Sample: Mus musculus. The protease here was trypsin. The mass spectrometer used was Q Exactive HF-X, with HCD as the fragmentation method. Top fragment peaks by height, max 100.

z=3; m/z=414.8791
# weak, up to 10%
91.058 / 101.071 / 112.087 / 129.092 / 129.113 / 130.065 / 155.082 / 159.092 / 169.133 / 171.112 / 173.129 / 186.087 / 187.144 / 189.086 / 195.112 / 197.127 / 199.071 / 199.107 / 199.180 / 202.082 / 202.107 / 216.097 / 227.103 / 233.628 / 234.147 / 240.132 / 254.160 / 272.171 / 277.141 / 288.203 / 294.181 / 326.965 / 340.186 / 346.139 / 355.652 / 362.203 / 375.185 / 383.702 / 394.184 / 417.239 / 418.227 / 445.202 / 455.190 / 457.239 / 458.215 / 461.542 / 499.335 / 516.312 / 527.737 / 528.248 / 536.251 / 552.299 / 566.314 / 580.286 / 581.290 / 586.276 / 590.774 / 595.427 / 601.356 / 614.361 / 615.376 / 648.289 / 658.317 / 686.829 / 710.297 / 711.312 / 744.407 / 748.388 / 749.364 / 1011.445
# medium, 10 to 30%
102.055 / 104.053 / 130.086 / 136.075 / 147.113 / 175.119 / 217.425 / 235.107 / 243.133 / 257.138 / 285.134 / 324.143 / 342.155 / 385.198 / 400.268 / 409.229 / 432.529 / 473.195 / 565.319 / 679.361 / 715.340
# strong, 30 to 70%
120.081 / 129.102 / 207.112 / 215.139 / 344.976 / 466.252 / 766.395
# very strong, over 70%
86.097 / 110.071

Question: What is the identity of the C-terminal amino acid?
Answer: Arginine (R).

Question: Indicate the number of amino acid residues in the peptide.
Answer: Length: 11 residues.

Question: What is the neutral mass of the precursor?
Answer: 1241.615 Da, i.e. (m/z − 1.00728) × 3.

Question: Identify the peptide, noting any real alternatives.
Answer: LESFSNVGPHR [secure]

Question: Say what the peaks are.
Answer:
175.119  y1
409.229  y3
466.252  y4
233.628  y4^2
565.319  y5
679.361  y6
340.186  y6^2
766.395  y7
383.702  y7^2
457.239  y8^2
243.133  b2
748.388  y7-H2O
749.364  y7-NH3
375.185  y7-NH3^2
215.139  a2
86.097  immonium L/I
102.055  immonium E
110.071  immonium H
112.087  immonium R-NH3
120.081  immonium F
129.113  immonium R

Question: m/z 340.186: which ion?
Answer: m/z 340.186 is identified as y6^2, representing the last 6 residues (NVGPHR), charge 2+.